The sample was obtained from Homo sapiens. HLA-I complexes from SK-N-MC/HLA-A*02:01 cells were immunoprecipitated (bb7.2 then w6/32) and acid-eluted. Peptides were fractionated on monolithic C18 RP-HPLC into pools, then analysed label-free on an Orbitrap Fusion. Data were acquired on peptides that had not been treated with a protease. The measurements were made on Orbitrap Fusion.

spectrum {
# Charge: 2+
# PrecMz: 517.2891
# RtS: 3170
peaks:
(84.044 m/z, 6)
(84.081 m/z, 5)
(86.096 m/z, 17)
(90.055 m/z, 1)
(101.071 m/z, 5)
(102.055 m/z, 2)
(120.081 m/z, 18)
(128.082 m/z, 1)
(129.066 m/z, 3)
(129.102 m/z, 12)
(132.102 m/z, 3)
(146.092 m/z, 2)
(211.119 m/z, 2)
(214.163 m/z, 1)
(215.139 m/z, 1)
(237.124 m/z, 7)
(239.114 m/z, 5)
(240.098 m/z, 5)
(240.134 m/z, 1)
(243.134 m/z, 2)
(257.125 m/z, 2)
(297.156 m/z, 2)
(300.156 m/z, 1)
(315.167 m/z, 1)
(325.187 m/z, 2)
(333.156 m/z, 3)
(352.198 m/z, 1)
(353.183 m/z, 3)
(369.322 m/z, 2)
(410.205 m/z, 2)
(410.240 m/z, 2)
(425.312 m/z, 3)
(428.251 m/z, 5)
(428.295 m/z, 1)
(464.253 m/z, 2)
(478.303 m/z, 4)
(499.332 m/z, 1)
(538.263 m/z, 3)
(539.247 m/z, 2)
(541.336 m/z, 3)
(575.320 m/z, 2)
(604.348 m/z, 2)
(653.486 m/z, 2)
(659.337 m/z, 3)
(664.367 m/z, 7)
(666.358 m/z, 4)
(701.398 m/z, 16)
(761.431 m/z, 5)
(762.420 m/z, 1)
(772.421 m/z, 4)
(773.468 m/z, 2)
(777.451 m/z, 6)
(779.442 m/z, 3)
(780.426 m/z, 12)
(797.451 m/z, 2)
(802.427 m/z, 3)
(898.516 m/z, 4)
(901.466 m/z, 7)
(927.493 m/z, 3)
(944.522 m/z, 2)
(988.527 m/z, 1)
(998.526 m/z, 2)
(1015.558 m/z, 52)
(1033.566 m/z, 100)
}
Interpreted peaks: [(90.06, "y1"), (237.12, "y2"), (478.30, "y4"), (664.37, "y6"), (777.45, "y7"), (257.13, "b2"), (797.45, "b7"), (944.52, "b8"), (239.11, "b2-H2O"), (240.10, "b2-NH3"), (352.20, "b3-H2O"), (353.18, "b3-NH3"), (410.21, "b4-NH3"), (538.26, "b5-H2O"), (539.25, "b5-NH3"), (666.36, "b6-H2O"), (779.44, "b7-H2O"), (780.43, "b7-NH3"), (927.49, "b8-NH3"), (464.25, "b8-NH3 2+"), (101.07, "a1"), (1033.57, "p"), (297.16, "int GEK-H2O"), (300.16, "int IGE"), (315.17, "int GEK"), (428.25, "int IGEK"), (84.04, "Imm-E-H2O"), (84.08, "Imm-K-NH3"), (86.10, "Imm-L/I"), (102.06, "Imm-E"), (120.08, "Imm-F")]
Candidates: {"QQIGEKIFA": "high"}
PTMs: none
Precursor error: +3.1 ppm
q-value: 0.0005
Protein: DNA replication licensing factor MCM2 (MCM2, P49736)
Organism: Homo sapiens
Stretches of unproven order: G4-E5, K6-I7